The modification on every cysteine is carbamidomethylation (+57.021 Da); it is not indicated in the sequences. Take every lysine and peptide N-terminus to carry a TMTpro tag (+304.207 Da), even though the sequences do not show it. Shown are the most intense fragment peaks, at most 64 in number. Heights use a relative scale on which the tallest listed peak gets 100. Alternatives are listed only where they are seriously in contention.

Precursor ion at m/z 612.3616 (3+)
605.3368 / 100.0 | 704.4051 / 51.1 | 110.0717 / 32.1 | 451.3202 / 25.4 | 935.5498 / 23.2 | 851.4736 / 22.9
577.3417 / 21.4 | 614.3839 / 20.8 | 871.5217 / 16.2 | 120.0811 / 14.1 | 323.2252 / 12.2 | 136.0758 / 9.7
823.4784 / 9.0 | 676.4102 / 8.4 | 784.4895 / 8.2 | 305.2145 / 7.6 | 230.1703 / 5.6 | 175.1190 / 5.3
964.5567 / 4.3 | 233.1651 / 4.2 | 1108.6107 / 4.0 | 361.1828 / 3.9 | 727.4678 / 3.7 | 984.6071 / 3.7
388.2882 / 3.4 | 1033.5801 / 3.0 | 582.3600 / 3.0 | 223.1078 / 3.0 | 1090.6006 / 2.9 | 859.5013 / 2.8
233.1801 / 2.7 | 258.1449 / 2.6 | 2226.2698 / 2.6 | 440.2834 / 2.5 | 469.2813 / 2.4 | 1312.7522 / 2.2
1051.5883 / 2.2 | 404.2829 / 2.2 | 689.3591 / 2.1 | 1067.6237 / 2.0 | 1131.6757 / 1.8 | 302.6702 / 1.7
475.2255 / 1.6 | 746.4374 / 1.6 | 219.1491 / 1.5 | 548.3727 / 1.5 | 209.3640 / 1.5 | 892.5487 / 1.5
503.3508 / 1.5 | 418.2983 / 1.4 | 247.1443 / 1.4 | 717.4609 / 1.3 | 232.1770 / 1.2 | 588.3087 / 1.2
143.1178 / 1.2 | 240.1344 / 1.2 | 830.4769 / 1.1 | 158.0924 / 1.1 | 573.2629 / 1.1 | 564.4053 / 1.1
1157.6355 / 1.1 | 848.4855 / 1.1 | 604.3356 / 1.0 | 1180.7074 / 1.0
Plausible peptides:
1. YHVFISGLYK | confident, 99%
PTMs: only the fixed ones | Monoisotopic mass: 1834.0638 Da | Error: -0.5 ppm | Bonds covered: 8 of 9 | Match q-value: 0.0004 | Protein: Large ribosomal subunit protein bL20m (MRPL20, A0A9F2QXN7) | Species: Python bivittatus | Order not fixed by the main ion series: Y1-H2
Fragment ions: y1 at 451.3202; y2 at 614.3839; y3 at 727.4678; y4 at 784.4895; y5 at 871.5217; y6 at 984.6071; y7 at 1131.6757; b2 at 605.3368; b3 at 704.4051; b4 at 851.4736; b5 at 964.5567; b6 at 1051.5883; b7 at 1108.6107; b6-H2O at 1033.5801; b7-H2O at 1090.6006; a1 at 440.2834; a2 at 577.3417; a3 at 676.4102; a4 at 823.4784; VF-CO internal at 219.1491; ISG-H2O internal at 240.1344; VF internal at 247.1443; ISG internal at 258.1449; H immonium at 110.0717; F immonium at 120.0811; Y immonium at 136.0758; whole tag at 305.2145

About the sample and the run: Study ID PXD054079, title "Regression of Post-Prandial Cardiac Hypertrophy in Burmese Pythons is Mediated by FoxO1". Organism: Python bivittatus. Proteins were proteolysed with trypsin. The instrument was Q Exactive HF-X. Fragments with a clear isotope pattern were recalculated as singly charged ions.